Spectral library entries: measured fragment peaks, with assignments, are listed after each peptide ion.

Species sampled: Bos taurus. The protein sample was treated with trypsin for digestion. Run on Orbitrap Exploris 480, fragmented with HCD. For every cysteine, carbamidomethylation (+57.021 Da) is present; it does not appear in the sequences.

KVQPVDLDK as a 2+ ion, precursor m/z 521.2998
110.071   192
120.081   31
129.102   436 y1-H2O
130.086   83 y1-NH3
133.061   47
136.076   32
147.113   119 y1
173.092   28
175.119   33
183.149   50
187.108   73
195.113   47
199.108   78
212.139   42
223.155   30
227.102   34
228.134   30
228.170   24 b2
244.165   24
251.150   25
262.140   60 y2
276.134   25
279.066   36
281.083   24
288.203   38
307.098   58
309.077   175
312.155   55
335.092   474
338.218   44 b3-H2O
341.218   62
349.094   25
356.054   120
356.229   48 b3
363.113   33
367.083   46
375.224   60 y3
378.135   468
380.090   81
391.106   38
394.105   93
398.713   34 y7-H2O^2
406.129   134
409.116   133
423.133   24
423.187   39
424.140   29
437.111   999
455.122   234
475.162   110
476.159   154
490.251   52 y4
506.192   79
528.283   40
540.266   50
667.377   41 b6
686.372   238 y6
768.362   34
796.421   65 y7-H2O
797.405   147 y7-NH3
814.431   31 y7
895.490   28 b8
904.472   26
913.499   74 y8
Assignment confidence: 0.99

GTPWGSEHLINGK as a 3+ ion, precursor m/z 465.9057
110.071   562 imm. H
113.071   384
120.081   999
125.071   458
129.102   338 y1-H2O
130.065   115
130.086   135 y1-NH3
131.081   677 a2
147.113   195 y1
159.076   498 b2
159.091   429 imm. W
170.060   66
175.119   58
186.123   90 y2-H2O
204.134   286 y2
237.123   222
251.150   94 int(HL)
252.109   140
256.144   485 int(PW-CO)
283.140   70
284.139   242 int(PW)
301.150   136 y3-NH3
318.177   370 y3
333.653   82
341.204   132 y6^2
347.650   239
404.193   112
411.163   83 int(GSEH)
413.215   548 y11^3
430.241   65
431.263   308 y4
438.283   58
449.244   69 y8^2
460.235   59
464.190   64
468.748   89 y9-H2O^2
477.753   490 y9^2
482.199   235
496.251   82
524.246   179
544.345   302 y5
553.769   101
557.235   132 int(PWGSE)
562.280   407 y10-NH3^2
566.295   67
567.295   146
570.793   485 y10^2
595.283   285
597.240   63
616.306   119
617.307   242
619.317   225 y11^2
637.329   134
681.404   154 y6
694.295   155 int(PWGSEH)
694.354   116
695.290   59
710.325   107
807.380   122
823.409   103
897.478   84 y8
937.468   105 y9-NH3
954.499   390 y9
1140.580   124 y10
Assignment confidence: 0.99

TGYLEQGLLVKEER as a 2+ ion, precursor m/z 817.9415
110.071   61
120.081   62
129.102   134
130.086   31
136.076   999 imm. Y
138.055   36
143.118   32
147.113   59
159.076   71 b2
175.119   192 y1
211.143   32
215.139   37 int(LE-CO)
221.091   31 int(GY)
243.134   88 int(LE)
249.159   101 int(YL-CO)
277.118   62
277.154   61 int(YL)
304.127   32 b3-H2O
304.161   216 y2
322.139   661 b3
371.192   37 int(LEQ)
406.157   35
407.229   50 a4
417.209   31 b4-H2O
433.168   32
433.200   119 y3
435.222   99 b4
451.181   34
527.799   77 y9-NH3^2
536.267   45 a5
536.315   44 y9^2
544.266   30
546.257   45 b5-H2O
561.299   272 y4
564.267   87 b5
583.313   32
591.826   44 y10-H2O^2
600.832   110 y10^2
614.366   43
648.853   31
657.375   212 y11^2
660.368   228 y5
738.906   81 y12^2
749.349   45 b7
767.405   49
773.452   307 y6
789.460   63
808.937   71 p-H2O^2
862.426   45 b8
886.535   141 y7
926.514   32
943.556   799 y8
975.494   37
1053.601   34 y9-H2O
1054.589   134 y9-NH3
1071.615   710 y9
1071.748   34
1165.620   41
1182.624   67
1183.640   75 y10-NH3
1200.658   709 y10
1296.686   30
1313.741   272 y11
1331.722   34 b12
Assignment confidence: 0.99